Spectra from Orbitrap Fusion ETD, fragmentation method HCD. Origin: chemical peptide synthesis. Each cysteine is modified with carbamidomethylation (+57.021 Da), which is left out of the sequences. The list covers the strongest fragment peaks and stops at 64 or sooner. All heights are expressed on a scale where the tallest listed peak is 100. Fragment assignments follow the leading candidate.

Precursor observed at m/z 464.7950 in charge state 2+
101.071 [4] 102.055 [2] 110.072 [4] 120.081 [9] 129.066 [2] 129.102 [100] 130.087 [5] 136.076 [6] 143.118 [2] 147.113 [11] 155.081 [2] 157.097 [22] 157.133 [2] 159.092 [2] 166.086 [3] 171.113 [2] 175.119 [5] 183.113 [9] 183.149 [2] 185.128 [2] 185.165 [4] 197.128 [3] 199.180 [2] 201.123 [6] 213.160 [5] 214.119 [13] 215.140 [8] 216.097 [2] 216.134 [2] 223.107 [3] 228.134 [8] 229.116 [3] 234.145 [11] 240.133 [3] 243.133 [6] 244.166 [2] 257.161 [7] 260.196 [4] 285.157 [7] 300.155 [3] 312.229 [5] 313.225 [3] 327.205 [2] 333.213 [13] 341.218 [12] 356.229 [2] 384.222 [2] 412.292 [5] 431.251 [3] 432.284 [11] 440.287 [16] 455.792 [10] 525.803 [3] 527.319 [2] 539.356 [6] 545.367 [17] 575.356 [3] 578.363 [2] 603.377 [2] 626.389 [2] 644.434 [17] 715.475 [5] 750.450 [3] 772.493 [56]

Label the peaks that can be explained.
- 147.113: y1 +K
- 234.145: y2 +S
- 333.213: y3 +V
- 432.284: y4 +V
- 545.367: y5 +L
- 644.434: y6 +V
- 715.475: y7 +A
- 772.493: y8 +G
- 157.097: b2 +GV
- 214.119: b3 +G
- 285.157: b4 +A
- 384.222: b5 +V
- 130.087: y1-NH3
- 216.134: y2-H2O
- 578.363: b7-H2O
- 129.102: a2
- 257.161: a4
- 356.229: a5
- 455.792: precursor-H2O++
- 101.071: int(GA-CO)
- 129.066: int(GA)
- 143.118: int(AV-CO)
- 171.113: int(AV)
- 185.165: int(VL-CO)
- 213.160: int(VL)
- 228.134: int(VGA)
- 312.229: int(VLV)
- 327.205: int(VGAV)
- 341.218: int(GAVL)

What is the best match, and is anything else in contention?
{"GVGAVLVVSK": "99%"}

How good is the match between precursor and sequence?
We calculate m/z 464.7949, so the error is +0.1 ppm.

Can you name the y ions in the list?
y1, y2, y3, y4, y5, y6, y7 and y8.